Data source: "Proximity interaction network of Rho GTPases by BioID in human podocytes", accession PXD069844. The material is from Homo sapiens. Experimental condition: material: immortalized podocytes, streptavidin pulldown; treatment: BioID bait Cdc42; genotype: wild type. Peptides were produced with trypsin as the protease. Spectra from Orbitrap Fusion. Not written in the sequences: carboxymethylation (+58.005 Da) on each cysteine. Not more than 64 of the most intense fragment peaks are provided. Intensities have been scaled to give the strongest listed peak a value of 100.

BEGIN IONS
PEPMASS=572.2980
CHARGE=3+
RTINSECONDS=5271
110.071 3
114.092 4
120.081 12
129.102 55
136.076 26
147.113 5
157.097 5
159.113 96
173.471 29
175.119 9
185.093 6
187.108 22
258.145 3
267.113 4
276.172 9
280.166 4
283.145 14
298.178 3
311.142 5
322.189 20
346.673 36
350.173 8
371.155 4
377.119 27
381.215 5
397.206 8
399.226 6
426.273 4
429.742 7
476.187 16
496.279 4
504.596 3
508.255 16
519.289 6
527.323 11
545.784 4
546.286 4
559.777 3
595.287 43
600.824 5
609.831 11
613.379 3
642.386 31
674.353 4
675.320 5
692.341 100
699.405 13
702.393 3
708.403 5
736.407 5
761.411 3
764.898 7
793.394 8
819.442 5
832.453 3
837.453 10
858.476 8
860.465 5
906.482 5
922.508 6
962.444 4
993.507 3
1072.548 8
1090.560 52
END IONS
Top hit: SVYFKPSLTPSGEFR - near certain, 99%
PTMs: none
Elemental formula: C80H119N19O23
Calculated mass: 1713.8726 Da
Precursor error: -0.3 ppm
Explained intensity: 66%
Protein's organism: Homo sapiens
Order taken from the database: S1-V2, G12-E13
Assigned peaks: 120.08 imm. F | 136.08 imm. Y | 157.10 int PS-CO | 159.11 a2 | 175.12 y1 | 185.09 int PS | 187.11 b2 | 276.17 int FK | 280.17 int PSL-H2O | 283.15 int YF-CO | 298.18 int PSL | 311.14 int YF | 322.19 y2 | 346.67 y6^2 | 350.17 b3 | 399.23 int PSLT | 426.27 int KPSL | 496.28 int PSLTP | 508.26 y4 | 545.78 y10^2 | 546.29 y10^2 isotope | 595.29 y5 | 600.82 y11-H2O^2 | 609.83 y11^2 | 675.32 y6-NH3 | 692.34 y6 | 764.90 y13^2 | 793.39 y7 | 906.48 y8 | 922.51 b8 | 993.51 y9 | 1072.55 y10-H2O | 1090.56 y10